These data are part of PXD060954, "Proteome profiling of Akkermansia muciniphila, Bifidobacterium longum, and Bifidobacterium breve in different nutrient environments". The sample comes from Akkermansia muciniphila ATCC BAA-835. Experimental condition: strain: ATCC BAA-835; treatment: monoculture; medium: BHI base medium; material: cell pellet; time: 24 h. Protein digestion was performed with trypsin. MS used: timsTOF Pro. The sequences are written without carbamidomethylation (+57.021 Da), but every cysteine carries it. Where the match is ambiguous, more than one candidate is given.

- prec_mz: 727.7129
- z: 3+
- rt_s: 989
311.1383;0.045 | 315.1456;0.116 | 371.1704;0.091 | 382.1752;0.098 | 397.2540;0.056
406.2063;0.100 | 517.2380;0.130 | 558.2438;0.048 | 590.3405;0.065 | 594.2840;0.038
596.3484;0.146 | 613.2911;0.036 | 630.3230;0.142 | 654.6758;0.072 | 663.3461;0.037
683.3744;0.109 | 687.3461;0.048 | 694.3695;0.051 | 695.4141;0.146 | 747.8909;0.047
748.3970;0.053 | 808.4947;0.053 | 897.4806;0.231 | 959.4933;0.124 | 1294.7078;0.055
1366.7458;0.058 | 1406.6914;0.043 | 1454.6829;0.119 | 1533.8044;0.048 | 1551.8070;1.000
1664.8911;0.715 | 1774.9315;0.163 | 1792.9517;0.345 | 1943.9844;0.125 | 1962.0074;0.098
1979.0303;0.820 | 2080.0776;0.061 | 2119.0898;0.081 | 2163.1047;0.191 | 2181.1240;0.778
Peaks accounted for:
mz,ion
397.2540,y3
596.3484,y5
695.4141,y6
808.4947,y7
590.3405,y11 2+
1294.7078,y12
683.3744,y13 2+
747.8909,y14 2+
1551.8070,y15
1664.8911,y16
1792.9517,y17
1979.0303,y18
2080.0776,y19
517.2380,b4
630.3230,b5
687.3461,b6
594.2840,b11 2+
1533.8044,y15-H2O
1774.9315,y17-H2O
1962.0074,y18-NH3
371.1704,b3-H2O
613.2911,b5-NH3
2181.1240,p
315.1456,internal WQ
748.3970,y14 2+ isotope
Suggested sequence: TTWQLGEADKGGELVAQHLK
Certainty: high, 99%
Molecular formula: C96H153N27O31; Cleavages seen: 14 of 19; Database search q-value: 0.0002; Taxon: Akkermansia muciniphila; Residues the ladder does not order: K10-G11, G12-E13, A16-Q17, H18-K20